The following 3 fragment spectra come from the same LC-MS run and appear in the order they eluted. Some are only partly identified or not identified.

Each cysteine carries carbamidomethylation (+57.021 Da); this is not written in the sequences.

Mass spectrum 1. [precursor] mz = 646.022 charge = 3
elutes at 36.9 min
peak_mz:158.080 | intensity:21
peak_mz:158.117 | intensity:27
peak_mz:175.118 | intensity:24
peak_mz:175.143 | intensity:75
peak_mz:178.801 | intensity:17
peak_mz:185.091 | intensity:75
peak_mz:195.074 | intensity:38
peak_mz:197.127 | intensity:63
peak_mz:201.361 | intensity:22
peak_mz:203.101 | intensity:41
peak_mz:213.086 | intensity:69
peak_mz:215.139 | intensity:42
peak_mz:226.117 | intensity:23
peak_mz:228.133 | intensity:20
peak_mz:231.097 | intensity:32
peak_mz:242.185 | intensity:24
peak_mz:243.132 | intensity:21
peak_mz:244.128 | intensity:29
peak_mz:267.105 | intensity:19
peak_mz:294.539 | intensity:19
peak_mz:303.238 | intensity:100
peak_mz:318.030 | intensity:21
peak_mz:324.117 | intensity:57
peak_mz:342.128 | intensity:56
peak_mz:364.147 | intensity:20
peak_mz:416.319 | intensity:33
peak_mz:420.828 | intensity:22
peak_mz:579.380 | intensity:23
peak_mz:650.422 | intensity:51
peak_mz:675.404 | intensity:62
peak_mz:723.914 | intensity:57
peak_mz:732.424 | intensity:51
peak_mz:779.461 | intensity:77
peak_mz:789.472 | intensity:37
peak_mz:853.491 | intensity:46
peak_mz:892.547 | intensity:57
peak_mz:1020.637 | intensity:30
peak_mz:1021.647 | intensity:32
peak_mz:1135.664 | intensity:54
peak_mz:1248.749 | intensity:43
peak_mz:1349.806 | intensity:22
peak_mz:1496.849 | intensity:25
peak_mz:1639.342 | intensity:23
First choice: ETELNTLDKLEAYIKK(me2) (highly likely, 90%)
Annotation:
peak_mz:158.080 | intensity:21 | ann:unassigned
peak_mz:158.117 | intensity:27 | ann:y1-NH3
peak_mz:175.118 | intensity:24 | ann:unassigned
peak_mz:175.143 | intensity:75 | ann:y1
peak_mz:178.801 | intensity:17 | ann:unassigned
peak_mz:185.091 | intensity:75 | ann:unassigned
peak_mz:195.074 | intensity:38 | ann:unassigned
peak_mz:197.127 | intensity:63 | ann:internal TL-H2O
peak_mz:201.361 | intensity:22 | ann:unassigned
peak_mz:203.101 | intensity:41 | ann:a2
peak_mz:213.086 | intensity:69 | ann:b2-H2O
peak_mz:215.139 | intensity:42 | ann:internal TL
peak_mz:226.117 | intensity:23 | ann:unassigned
peak_mz:228.133 | intensity:20 | ann:internal LN
peak_mz:231.097 | intensity:32 | ann:b2
peak_mz:242.185 | intensity:24 | ann:internal KL
peak_mz:243.132 | intensity:21 | ann:internal EL
peak_mz:244.128 | intensity:29 | ann:internal DK
peak_mz:267.105 | intensity:19 | ann:unassigned
peak_mz:294.539 | intensity:19 | ann:unassigned
peak_mz:303.238 | intensity:100 | ann:y2
peak_mz:318.030 | intensity:21 | ann:unassigned
peak_mz:324.117 | intensity:57 | ann:unassigned
peak_mz:342.128 | intensity:56 | ann:b3-H2O
peak_mz:364.147 | intensity:20 | ann:internal EAY
peak_mz:416.319 | intensity:33 | ann:y3
peak_mz:420.828 | intensity:22 | ann:unassigned
peak_mz:579.380 | intensity:23 | ann:y4
peak_mz:650.422 | intensity:51 | ann:y5
peak_mz:675.404 | intensity:62 | ann:y11^2
peak_mz:723.914 | intensity:57 | ann:y12-NH3^2
peak_mz:732.424 | intensity:51 | ann:y12^2
peak_mz:779.461 | intensity:77 | ann:y6
peak_mz:789.472 | intensity:37 | ann:unassigned
peak_mz:853.491 | intensity:46 | ann:y14^2
peak_mz:892.547 | intensity:57 | ann:y7
peak_mz:1020.637 | intensity:30 | ann:y8
peak_mz:1021.647 | intensity:32 | ann:y8 isotope
peak_mz:1135.664 | intensity:54 | ann:y9
peak_mz:1248.749 | intensity:43 | ann:y10
peak_mz:1349.806 | intensity:22 | ann:y11
peak_mz:1496.849 | intensity:25 | ann:unassigned
peak_mz:1639.342 | intensity:23 | ann:unassigned

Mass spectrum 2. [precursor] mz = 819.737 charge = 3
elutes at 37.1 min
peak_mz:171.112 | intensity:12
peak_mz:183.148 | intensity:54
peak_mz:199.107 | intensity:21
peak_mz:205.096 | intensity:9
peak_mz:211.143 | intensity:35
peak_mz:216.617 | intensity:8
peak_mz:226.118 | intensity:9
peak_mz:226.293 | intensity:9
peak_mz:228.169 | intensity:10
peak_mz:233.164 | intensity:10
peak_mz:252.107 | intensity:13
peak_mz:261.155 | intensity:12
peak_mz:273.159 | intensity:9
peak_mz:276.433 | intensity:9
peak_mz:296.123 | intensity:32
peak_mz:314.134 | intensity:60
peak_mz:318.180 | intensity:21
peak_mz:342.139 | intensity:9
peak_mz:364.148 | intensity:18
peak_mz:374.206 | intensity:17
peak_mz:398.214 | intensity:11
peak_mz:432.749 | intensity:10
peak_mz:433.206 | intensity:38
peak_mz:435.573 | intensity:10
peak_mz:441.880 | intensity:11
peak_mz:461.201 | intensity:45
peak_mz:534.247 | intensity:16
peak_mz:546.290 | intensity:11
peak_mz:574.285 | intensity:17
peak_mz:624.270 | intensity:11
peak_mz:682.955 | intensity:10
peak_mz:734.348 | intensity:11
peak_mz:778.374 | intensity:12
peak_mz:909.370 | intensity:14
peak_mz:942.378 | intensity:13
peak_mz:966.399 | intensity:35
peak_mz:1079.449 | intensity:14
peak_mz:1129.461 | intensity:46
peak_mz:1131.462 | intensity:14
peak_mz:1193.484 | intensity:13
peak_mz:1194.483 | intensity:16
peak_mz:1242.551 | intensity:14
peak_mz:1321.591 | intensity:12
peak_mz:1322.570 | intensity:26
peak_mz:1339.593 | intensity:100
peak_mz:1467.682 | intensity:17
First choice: IPTDFIGFVKPLYGNEDH(ox)HNK (more likely than not, 65%); IPTDFIGFVKPLYGNEDHH(ox)NK (less likely, 5%)
These differ only in where the modification sits.
Annotation (top candidate):
peak_mz:171.112 | intensity:12 | ann:internal IG
peak_mz:183.148 | intensity:54 | ann:a2
peak_mz:199.107 | intensity:21 | ann:internal PT
peak_mz:205.096 | intensity:9 | ann:internal GF
peak_mz:211.143 | intensity:35 | ann:b2
peak_mz:216.617 | intensity:8 | ann:unassigned
peak_mz:226.118 | intensity:9 | ann:unassigned
peak_mz:226.293 | intensity:9 | ann:unassigned
peak_mz:228.169 | intensity:10 | ann:internal VK
peak_mz:233.164 | intensity:10 | ann:unassigned
peak_mz:252.107 | intensity:13 | ann:internal HN
peak_mz:261.155 | intensity:12 | ann:y2
peak_mz:273.159 | intensity:9 | ann:unassigned
peak_mz:276.433 | intensity:9 | ann:unassigned
peak_mz:296.123 | intensity:32 | ann:internal PTD-H2O
peak_mz:314.134 | intensity:60 | ann:internal PTD
peak_mz:318.180 | intensity:21 | ann:internal FIG
peak_mz:342.139 | intensity:9 | ann:unassigned
peak_mz:364.148 | intensity:18 | ann:internal TDF
peak_mz:374.206 | intensity:17 | ann:internal PLY
peak_mz:398.214 | intensity:11 | ann:y3
peak_mz:432.749 | intensity:10 | ann:unassigned
peak_mz:433.206 | intensity:38 | ann:internal DFIG
peak_mz:435.573 | intensity:10 | ann:unassigned
peak_mz:441.880 | intensity:11 | ann:unassigned
peak_mz:461.201 | intensity:45 | ann:internal PTDF
peak_mz:534.247 | intensity:16 | ann:unassigned
peak_mz:546.290 | intensity:11 | ann:a5
peak_mz:574.285 | intensity:17 | ann:b5
peak_mz:624.270 | intensity:11 | ann:unassigned
peak_mz:682.955 | intensity:10 | ann:unassigned
peak_mz:734.348 | intensity:11 | ann:y12^2
peak_mz:778.374 | intensity:12 | ann:unassigned
peak_mz:909.370 | intensity:14 | ann:y7
peak_mz:942.378 | intensity:13 | ann:unassigned
peak_mz:966.399 | intensity:35 | ann:y8
peak_mz:1079.449 | intensity:14 | ann:unassigned
peak_mz:1129.461 | intensity:46 | ann:y9
peak_mz:1131.462 | intensity:14 | ann:unassigned
peak_mz:1193.484 | intensity:13 | ann:unassigned
peak_mz:1194.483 | intensity:16 | ann:unassigned
peak_mz:1242.551 | intensity:14 | ann:y10
peak_mz:1321.591 | intensity:12 | ann:y11-H2O
peak_mz:1322.570 | intensity:26 | ann:y11-NH3
peak_mz:1339.593 | intensity:100 | ann:y11
peak_mz:1467.682 | intensity:17 | ann:y12

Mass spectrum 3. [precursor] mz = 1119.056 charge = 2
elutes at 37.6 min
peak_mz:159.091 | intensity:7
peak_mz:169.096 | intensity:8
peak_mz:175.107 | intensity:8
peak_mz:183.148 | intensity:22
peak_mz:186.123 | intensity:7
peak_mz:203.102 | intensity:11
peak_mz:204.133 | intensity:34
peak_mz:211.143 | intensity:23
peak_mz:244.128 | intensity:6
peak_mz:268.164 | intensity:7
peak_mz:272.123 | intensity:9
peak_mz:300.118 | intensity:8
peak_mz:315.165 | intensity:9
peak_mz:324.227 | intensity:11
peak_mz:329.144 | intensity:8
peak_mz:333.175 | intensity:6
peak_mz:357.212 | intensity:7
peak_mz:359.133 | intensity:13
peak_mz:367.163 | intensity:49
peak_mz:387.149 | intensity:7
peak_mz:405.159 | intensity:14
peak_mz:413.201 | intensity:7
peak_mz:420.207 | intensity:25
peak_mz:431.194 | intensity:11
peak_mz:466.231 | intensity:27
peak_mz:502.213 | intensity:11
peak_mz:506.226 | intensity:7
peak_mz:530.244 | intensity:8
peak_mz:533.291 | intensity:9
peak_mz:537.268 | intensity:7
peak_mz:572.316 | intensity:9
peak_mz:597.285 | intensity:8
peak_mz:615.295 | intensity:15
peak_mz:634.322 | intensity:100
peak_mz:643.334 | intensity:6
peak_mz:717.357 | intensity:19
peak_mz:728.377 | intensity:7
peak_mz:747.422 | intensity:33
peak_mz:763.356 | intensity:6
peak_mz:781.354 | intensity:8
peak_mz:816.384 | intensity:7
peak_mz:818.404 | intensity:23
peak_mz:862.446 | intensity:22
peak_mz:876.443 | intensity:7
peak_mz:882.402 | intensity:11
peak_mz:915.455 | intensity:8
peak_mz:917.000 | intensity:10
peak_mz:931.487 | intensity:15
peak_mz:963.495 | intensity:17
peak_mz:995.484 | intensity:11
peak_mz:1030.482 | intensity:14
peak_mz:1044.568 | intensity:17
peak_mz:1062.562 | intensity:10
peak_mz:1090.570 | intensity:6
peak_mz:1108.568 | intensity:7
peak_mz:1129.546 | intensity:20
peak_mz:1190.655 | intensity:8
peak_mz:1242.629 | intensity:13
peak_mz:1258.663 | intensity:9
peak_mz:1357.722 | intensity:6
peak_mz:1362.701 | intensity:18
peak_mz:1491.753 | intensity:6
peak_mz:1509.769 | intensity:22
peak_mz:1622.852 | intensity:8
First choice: IKDGWTDVDVIITM(ox)PAVM(diox)GK (highly likely, 90%)
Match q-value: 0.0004
Annotation:
peak_mz:159.091 | intensity:7 | ann:W immonium
peak_mz:169.096 | intensity:8 | ann:unassigned
peak_mz:175.107 | intensity:8 | ann:unassigned
peak_mz:183.148 | intensity:22 | ann:unassigned
peak_mz:186.123 | intensity:7 | ann:y2-H2O
peak_mz:203.102 | intensity:11 | ann:unassigned
peak_mz:204.133 | intensity:34 | ann:y2
peak_mz:211.143 | intensity:23 | ann:unassigned
peak_mz:244.128 | intensity:6 | ann:unassigned
peak_mz:268.164 | intensity:7 | ann:internal PAV
peak_mz:272.123 | intensity:9 | ann:unassigned
peak_mz:300.118 | intensity:8 | ann:unassigned
peak_mz:315.165 | intensity:9 | ann:unassigned
peak_mz:324.227 | intensity:11 | ann:unassigned
peak_mz:329.144 | intensity:8 | ann:unassigned
peak_mz:333.175 | intensity:6 | ann:unassigned
peak_mz:357.212 | intensity:7 | ann:b3
peak_mz:359.133 | intensity:13 | ann:internal DGW
peak_mz:367.163 | intensity:49 | ann:y3
peak_mz:387.149 | intensity:7 | ann:unassigned
peak_mz:405.159 | intensity:14 | ann:unassigned
peak_mz:413.201 | intensity:7 | ann:unassigned
peak_mz:420.207 | intensity:25 | ann:unassigned
peak_mz:431.194 | intensity:11 | ann:internal PAVM(diox)
peak_mz:466.231 | intensity:27 | ann:y4
peak_mz:502.213 | intensity:11 | ann:unassigned
peak_mz:506.226 | intensity:7 | ann:unassigned
peak_mz:530.244 | intensity:8 | ann:unassigned
peak_mz:533.291 | intensity:9 | ann:unassigned
peak_mz:537.268 | intensity:7 | ann:y5
peak_mz:572.316 | intensity:9 | ann:unassigned
peak_mz:597.285 | intensity:8 | ann:unassigned
peak_mz:615.295 | intensity:15 | ann:unassigned
peak_mz:634.322 | intensity:100 | ann:y6
peak_mz:643.334 | intensity:6 | ann:unassigned
peak_mz:717.357 | intensity:19 | ann:y7-CH4SO
peak_mz:728.377 | intensity:7 | ann:unassigned
peak_mz:747.422 | intensity:33 | ann:unassigned
peak_mz:763.356 | intensity:6 | ann:unassigned
peak_mz:781.354 | intensity:8 | ann:y7
peak_mz:816.384 | intensity:7 | ann:b7
peak_mz:818.404 | intensity:23 | ann:y8-CH4SO
peak_mz:862.446 | intensity:22 | ann:unassigned
peak_mz:876.443 | intensity:7 | ann:unassigned
peak_mz:882.402 | intensity:11 | ann:y8
peak_mz:915.455 | intensity:8 | ann:b8
peak_mz:917.000 | intensity:10 | ann:unassigned
peak_mz:931.487 | intensity:15 | ann:y9-CH4SO
peak_mz:963.495 | intensity:17 | ann:unassigned
peak_mz:995.484 | intensity:11 | ann:y9
peak_mz:1030.482 | intensity:14 | ann:b9
peak_mz:1044.568 | intensity:17 | ann:y10-CH4SO
peak_mz:1062.562 | intensity:10 | ann:unassigned
peak_mz:1090.570 | intensity:6 | ann:unassigned
peak_mz:1108.568 | intensity:7 | ann:y10
peak_mz:1129.546 | intensity:20 | ann:b10
peak_mz:1190.655 | intensity:8 | ann:unassigned
peak_mz:1242.629 | intensity:13 | ann:b11
peak_mz:1258.663 | intensity:9 | ann:y12-CH4SO
peak_mz:1357.722 | intensity:6 | ann:unassigned
peak_mz:1362.701 | intensity:18 | ann:unassigned
peak_mz:1491.753 | intensity:6 | ann:unassigned
peak_mz:1509.769 | intensity:22 | ann:unassigned
peak_mz:1622.852 | intensity:8 | ann:unassigned

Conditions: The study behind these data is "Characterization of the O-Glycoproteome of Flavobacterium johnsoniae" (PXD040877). Sample organism: Flavobacterium johnsoniae UW101. The study characterises the O-glycoproteome of the gliding Bacteroidota bacterium Flavobacterium johnsoniae, identifying glycosylation sites and the major glycan structure. Cells were fractionated into membrane (cell envelope), soluble and culture fluid fractions. Each fraction was separated by SDS-PAGE into 12 bands and analysed. Peptides were produced with trypsin as the protease. Instrument used: Orbitrap Fusion Lumos.